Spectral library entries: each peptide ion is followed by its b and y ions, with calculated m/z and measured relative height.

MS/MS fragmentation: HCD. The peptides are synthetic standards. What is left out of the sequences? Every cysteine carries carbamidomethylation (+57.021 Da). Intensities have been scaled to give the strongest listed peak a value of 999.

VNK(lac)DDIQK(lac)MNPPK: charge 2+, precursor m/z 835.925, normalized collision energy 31
147.113 132 y1
214.119 63 b2
244.166 224 y2
341.218 999 y3
414.235 135 b3
455.261 234 y4
514.284 4 y8^2+
529.262 41 b4
543.277 87 b8^2+
586.302 141 y5
644.289 79 b5
757.373 18 b6
786.418 152 y6
885.431 16 b7
914.476 175 y7
1027.560 41 y8
1142.587 73 y9
1216.588 16 b9
1257.614 216 y10
1330.631 8 b10
1457.730 48 y11

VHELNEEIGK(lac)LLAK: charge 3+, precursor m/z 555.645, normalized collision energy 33
147.113 124 y1
218.150 179 y2
237.135 211 b2
240.134 10 b4^2+
297.156 23 b5^2+
322.721 9 y5^2+
331.234 163 y3
351.231 25 y6^2+
361.677 35 b6^2+
366.177 260 b3
407.773 46 y7^2+
426.198 14 b7^2+
444.318 191 y4
479.261 152 b4
593.304 226 b5
611.309 9 b10^2+
644.434 89 y5
701.456 999 y6
722.347 433 b6
814.540 369 y7
851.389 429 b7
943.582 51 y8
964.473 24 b8
1021.495 25 b9
1221.611 24 b10

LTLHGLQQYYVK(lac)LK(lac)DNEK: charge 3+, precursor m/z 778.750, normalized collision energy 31
147.113 438 y1
215.139 314 b2
276.155 152 y2
328.223 14 b3
382.227 180 b7^2+
390.198 259 y3
446.256 204 b8^2+
465.282 170 b4
509.774 319 y7^2+
527.788 359 b9^2+
559.309 90 y8^2+
635.388 30 b6
640.840 49 y9^2+
705.341 844 y5
763.446 314 b7
818.425 999 y6
850.430 40 y12^2+
891.505 620 b8
915.512 79 b14^2+
1018.542 834 y7
1054.568 615 b9
1060.555 6 y16^2+
1094.568 19 b17^2+
1117.610 418 y8
1217.631 203 b10
1280.673 195 y9
1316.700 307 b11
1443.737 51 y10
1516.816 31 b12
1629.900 8 b13

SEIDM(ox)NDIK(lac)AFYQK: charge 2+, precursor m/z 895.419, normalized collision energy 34
147.113 443 y1
217.082 999 b2
275.171 317 y2
330.166 160 b3
438.235 491 y3
445.193 100 b4
585.303 520 y4
656.340 659 y5
856.456 535 y6
969.540 337 y7
1084.567 282 y8
1198.610 349 y9
1460.673 129 y11

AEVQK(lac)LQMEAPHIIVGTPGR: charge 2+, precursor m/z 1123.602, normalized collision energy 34
175.119 176 y1
201.087 362 b2
300.155 162 b3
329.193 186 y3
428.214 142 b4
430.241 100 y4
487.262 498 y5
586.331 384 y6
628.330 304 b5
699.415 448 y7
741.414 71 b6
812.499 173 y8
1046.611 999 y10
1117.648 476 y11
1200.593 70 b10
1246.690 367 y12
1377.731 557 y13
1434.705 97 b12
1505.789 483 y14
1618.873 414 y15
1818.990 97 y16

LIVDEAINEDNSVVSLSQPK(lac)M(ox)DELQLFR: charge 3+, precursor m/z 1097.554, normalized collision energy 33
175.119 907 y1
227.175 405 b2
322.187 265 y2
326.244 103 b3
435.271 209 y3
563.330 180 y4
570.313 54 b5
641.350 371 b6
676.414 101 y5
682.848 675 y10^2+
754.435 140 b7
805.457 209 y6
868.477 61 b8
920.484 200 y7
1067.519 270 y8
1267.635 112 y9
1313.622 136 b12
1364.665 999 b24^2+
1364.688 999 y10
1412.690 90 b13
1492.746 121 y11
1779.895 70 y14

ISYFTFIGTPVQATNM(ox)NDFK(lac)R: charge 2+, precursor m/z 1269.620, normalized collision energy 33
175.119 282 y1
201.123 101 b2
364.187 132 b3
375.235 109 y2
522.303 673 y3
612.303 136 b5
637.330 153 y4
751.373 199 y5
754.862 82 y12^2+
759.371 233 b6
898.409 103 y6
1113.499 205 y8
1184.536 282 y9
1312.595 190 y10
1508.716 999 y12
1609.764 163 y13
1666.785 673 y14
1779.869 152 y15

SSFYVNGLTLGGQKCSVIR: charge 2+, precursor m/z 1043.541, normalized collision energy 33
175.119 324 y1
288.203 133 y2
322.140 555 b3
387.271 74 y3
474.303 164 y4
485.203 290 b4
584.271 82 b5
755.336 74 b7
1331.746 232 y12
1388.768 593 y13
1502.811 999 y14
1601.879 236 y15
1764.943 82 y16